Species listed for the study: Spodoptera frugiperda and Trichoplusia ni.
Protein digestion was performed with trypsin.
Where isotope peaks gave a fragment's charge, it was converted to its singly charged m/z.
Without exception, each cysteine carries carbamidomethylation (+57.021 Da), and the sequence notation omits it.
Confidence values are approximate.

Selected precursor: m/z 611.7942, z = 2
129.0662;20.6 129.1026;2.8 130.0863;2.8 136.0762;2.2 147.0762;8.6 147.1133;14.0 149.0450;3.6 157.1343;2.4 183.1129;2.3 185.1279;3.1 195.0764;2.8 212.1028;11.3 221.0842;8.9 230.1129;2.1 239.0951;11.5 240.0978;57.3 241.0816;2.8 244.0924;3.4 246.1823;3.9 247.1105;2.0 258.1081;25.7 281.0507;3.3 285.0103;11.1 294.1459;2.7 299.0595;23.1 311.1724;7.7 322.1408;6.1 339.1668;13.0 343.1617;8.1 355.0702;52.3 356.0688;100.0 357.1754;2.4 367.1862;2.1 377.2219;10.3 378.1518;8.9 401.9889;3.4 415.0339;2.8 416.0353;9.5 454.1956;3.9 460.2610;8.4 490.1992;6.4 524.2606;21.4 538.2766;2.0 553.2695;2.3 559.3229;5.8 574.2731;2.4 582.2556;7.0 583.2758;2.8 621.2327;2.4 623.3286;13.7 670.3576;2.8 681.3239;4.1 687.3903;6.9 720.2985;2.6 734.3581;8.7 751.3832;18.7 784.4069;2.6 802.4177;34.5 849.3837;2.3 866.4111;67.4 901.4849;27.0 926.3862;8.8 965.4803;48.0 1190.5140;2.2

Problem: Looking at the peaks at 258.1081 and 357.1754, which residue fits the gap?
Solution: Subtraction gives 99.0673, which matches the residue mass of valine (V) (99.0684).

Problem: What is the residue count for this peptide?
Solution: Residues: 10.

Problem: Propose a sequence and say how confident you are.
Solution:
  EQVDQVM[Oxidation]MVK (0.95)

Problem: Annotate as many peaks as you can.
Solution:
* 129.1026 = y1-H2O
* 130.0863 = y1-NH3
* 147.1133 = y1
* 230.1129 = a2
* 240.0978 = b2-H2O
* 241.0816 = b2-NH3
* 244.0924 = internal DQ
* 246.1823 = y2
* 247.1105 = internal VM[Oxidation]
* 258.1081 = b2
* 339.1668 = b3-H2O
* 343.1617 = internal QVD
* 357.1754 = b3
* 377.2219 = y3
* 378.1518 = internal VM[Oxidation]M
* 454.1956 = b4-H2O
* 460.2610 = y4-CH4SO
* 490.1992 = internal DQVM[Oxidation]
* 524.2606 = y4
* 582.2556 = b5-H2O
* 623.3286 = y5
* 681.3239 = b6-H2O
* 687.3903 = y6-CH4SO
* 734.3581 = y6-NH3
* 751.3832 = y6
* 802.4177 = y7-CH4SO
* 849.3837 = y7-NH3
* 866.4111 = y7
* 901.4849 = y8-CH4SO
* 965.4803 = y8

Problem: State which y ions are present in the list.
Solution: y1, y2, y3, y4, y5, y6, y7 and y8.

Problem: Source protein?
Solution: Lon protease homolog, mitochondrial (LOC113493795, A0A7E5VH18, Trichoplusia ni), residues 269 to 278.

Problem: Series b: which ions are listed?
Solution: b2 and b3.